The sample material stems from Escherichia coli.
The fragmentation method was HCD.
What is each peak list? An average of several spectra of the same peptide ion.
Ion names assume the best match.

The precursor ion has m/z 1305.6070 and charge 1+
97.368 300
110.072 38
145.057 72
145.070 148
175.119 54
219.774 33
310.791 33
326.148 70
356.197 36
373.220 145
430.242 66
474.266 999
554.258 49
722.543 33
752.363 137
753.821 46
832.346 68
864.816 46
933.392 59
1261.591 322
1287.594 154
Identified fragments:
* 175.119 = y1
* 373.220 = y3
* 474.266 = y4
* 752.363 = y6
* 326.148 = b3
* 554.258 = b5
* 832.346 = b7
* 933.392 = b8
* 1287.594 = precursor-18
* 110.072 = imm H
Top hit: TSHVEYDTPTR, confident
Modified residues: none | Chemical formula: C55H84N16O21 | Monoisotopic mass: 1304.5997 Da | Intensity explained: 61% | Residues the ladder does not order: T1-H3, V4-E5, Y6-D7, P9-T10